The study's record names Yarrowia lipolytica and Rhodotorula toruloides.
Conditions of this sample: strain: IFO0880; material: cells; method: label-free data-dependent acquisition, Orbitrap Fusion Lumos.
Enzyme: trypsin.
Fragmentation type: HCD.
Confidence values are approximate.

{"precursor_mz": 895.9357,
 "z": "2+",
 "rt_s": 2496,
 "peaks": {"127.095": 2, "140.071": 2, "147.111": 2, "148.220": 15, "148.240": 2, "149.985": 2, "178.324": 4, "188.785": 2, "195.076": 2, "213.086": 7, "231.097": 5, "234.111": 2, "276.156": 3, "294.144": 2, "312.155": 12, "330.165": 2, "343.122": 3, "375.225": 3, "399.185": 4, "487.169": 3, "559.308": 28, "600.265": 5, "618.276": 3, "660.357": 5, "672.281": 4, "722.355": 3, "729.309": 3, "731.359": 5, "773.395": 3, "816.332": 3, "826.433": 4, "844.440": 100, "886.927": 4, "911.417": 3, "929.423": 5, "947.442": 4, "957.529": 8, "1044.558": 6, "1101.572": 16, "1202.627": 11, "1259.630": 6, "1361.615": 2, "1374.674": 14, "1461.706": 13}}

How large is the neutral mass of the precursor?
1789.857 Da, which is the difference m/z − 1.00728 multiplied by 2.

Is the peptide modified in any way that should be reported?
Yes, the peptide has deamidation on N5.

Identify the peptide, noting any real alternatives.
ETVSN[Deamidated]GTGSIPSTPSVEK
Confidence: 99%

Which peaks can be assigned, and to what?
y1 (147.111), b2-H2O (213.086), b2 (231.097), y2 (276.156), b3-H2O (312.155), b3 (330.165), y3 (375.225), b4-H2O (399.185), y5 (559.308), y6 (660.357), b7-H2O (672.281), y15-H2O(2+) (722.355), b8-H2O (729.309), y15(2+) (731.359), b9-H2O (816.332), y8-H2O (826.433), y8 (844.440), prec-H2O(2+) (886.927), b10-H2O (929.423), b10 (947.442), y9 (957.529), y10 (1044.558), y11 (1101.572), y12 (1202.627), y13 (1259.630), y14 (1374.674), y15 (1461.706)

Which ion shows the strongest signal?
m/z 844.440 is labelled y8, which refers to the last 8 residues (PSTPSVEK), charge 1+.

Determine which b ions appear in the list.
b2, b3 and b10.